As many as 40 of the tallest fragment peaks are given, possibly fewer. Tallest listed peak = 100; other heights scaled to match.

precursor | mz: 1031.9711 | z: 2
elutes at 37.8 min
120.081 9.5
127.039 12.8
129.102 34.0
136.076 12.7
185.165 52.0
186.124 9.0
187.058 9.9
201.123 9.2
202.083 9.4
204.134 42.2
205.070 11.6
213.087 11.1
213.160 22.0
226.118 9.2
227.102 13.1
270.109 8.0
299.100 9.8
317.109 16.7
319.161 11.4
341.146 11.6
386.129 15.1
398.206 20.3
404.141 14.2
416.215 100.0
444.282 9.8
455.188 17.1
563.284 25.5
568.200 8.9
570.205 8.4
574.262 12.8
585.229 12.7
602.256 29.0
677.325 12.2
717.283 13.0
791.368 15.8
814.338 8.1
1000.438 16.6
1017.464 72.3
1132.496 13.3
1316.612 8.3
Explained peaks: 120.08 = imm F, 129.10 = y1-H2O, 185.17 = a2, 186.12 = y2-H2O, 201.12 = internal IS, 202.08 = internal NS, 204.13 = y2, 213.09 = internal DP, 213.16 = b2, 227.10 = internal PE, 270.11 = internal PDG, 299.10 = internal SDN-H2O, 317.11 = internal SDN, 319.16 = y3, 341.15 = internal PEN, 398.21 = y4-H2O, 404.14 = internal SDNS, 416.22 = y4, 455.19 = internal PENN, 563.28 = y5, 602.26 = internal PENNF, 677.33 = y6, 791.37 = y7, 1000.44 = y9-NH3, 1017.46 = y9, 1132.50 = y10, 1316.61 = y12
Top candidate: VISDNSMALDPENNFPDGK
Match confidence: confident, 99%
Not ruled out: -
Mass error: -1.8 ppm; Matched intensity: 81%; Cleavages seen: 10 of 18; Observed mass: 2061.928 Da

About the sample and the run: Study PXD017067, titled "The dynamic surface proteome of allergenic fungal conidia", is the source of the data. Sample details: organism: Alternaria alternata; material: resting conidia. Proteins were subjected to digestion with trypsin. MS instrument: Q Exactive.